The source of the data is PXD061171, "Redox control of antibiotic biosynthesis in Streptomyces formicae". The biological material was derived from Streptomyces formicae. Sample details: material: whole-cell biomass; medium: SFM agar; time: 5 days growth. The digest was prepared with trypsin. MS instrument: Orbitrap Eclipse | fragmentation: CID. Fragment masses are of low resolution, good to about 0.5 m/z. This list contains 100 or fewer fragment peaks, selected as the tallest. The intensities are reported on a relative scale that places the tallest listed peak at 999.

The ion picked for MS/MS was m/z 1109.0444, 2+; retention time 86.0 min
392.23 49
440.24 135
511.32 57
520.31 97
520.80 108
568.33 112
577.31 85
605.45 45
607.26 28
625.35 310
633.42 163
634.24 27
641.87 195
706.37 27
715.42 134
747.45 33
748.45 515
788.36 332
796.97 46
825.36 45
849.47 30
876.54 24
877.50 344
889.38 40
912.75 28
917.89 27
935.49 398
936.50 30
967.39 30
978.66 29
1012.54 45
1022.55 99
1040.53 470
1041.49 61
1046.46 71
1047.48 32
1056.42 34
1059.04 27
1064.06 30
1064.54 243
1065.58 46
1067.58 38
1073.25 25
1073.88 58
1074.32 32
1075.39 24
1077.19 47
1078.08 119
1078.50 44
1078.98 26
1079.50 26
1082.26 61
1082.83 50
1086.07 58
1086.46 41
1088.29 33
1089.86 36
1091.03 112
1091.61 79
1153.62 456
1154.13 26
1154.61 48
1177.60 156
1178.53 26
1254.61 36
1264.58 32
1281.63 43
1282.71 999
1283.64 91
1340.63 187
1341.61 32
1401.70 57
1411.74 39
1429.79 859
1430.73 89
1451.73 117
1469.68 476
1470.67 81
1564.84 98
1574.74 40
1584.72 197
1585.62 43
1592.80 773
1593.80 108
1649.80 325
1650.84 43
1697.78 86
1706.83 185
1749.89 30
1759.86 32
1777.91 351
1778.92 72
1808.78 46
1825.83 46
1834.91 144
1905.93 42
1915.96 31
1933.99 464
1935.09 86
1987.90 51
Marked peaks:
440.24 y4
511.32 y5
568.33 y6
625.35 y7
788.36 y8
935.49 y9
1064.54 y10
1177.60 y11
1340.63 y12
1469.68 y13
1584.72 y14
1697.78 y15
1825.83 y16
392.23 b1
520.31 b2
633.42 b3
748.45 b4
877.50 b5
1040.53 b6
1153.62 b7
1282.71 b8
1429.79 b9
1592.80 b10
1649.80 b11
1706.83 b12
1777.91 b13
1834.91 b14
1933.99 b15
607.26 y7-H2O
1046.46 y10-H2O
1451.73 y13-H2O
1808.78 y16-NH3
1022.55 b6-H2O
1264.58 b8-H2O
1411.74 b9-H2O
1574.74 b10-H2O
1759.86 b13-H2O
1915.96 b15-H2O
605.45 a3
1012.54 a6
1564.84 a10
1749.89 a13
634.24 b3 13C
936.50 y9 13C
1041.49 b6 13C
1065.58 y10 13C
1178.53 y11 13C
1283.64 b8 13C
1341.61 y12 13C
1430.73 b9 13C
1470.67 y13 13C
1585.62 y14 13C
1593.80 b10 13C
1650.84 b11 13C
1778.92 b13 13C
1935.09 b15 13C
Peptide candidates:
  [+304.2071]-SQIDEYLEFYGGAGVQH (99%)
Modifications: a TMTpro tag on the N-terminus | Monoisotopic mass: 2216.0711 Da | Precursor mass error: +1.4 ppm | Share of listed intensity explained: 83% | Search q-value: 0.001 | Termini: one end was not made by the enzyme | Order taken from the database: Q16-H17